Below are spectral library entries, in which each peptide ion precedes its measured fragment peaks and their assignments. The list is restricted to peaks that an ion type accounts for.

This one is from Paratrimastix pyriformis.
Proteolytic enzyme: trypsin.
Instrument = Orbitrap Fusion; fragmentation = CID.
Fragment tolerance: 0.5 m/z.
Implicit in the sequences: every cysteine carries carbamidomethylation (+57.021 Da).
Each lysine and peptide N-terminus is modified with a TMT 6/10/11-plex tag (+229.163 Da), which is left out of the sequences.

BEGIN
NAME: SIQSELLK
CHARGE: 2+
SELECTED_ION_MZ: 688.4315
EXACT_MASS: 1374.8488
Ion m/z | Int. | label
289.2 | 101 | a1
317.3 | 347 | b1
359.3 | 37 | y1-17
376.3 | 680 | y1
402.3 | 207 | a2
412.3 | 60 | b2-18
430.3 | 342 | b2
489.4 | 457 | y2
558.3 | 474 | b3
602.4 | 579 | y3
603.3 | 46 | y3 13C
679.6 | 999 | precursor-18^2
731.5 | 206 | y4
746.4 | 90 | a5
756.3 | 65 | b5-18
774.5 | 626 | b5
818.6 | 644 | y5
859.5 | 37 | a6
887.5 | 537 | b6
928.6 | 124 | y6-18
929.7 | 168 | y6-17
946.6 | 508 | y6
972.6 | 39 | a7
1000.7 | 613 | b7
1059.8 | 350 | y7
END
Estimated confidence: 0.99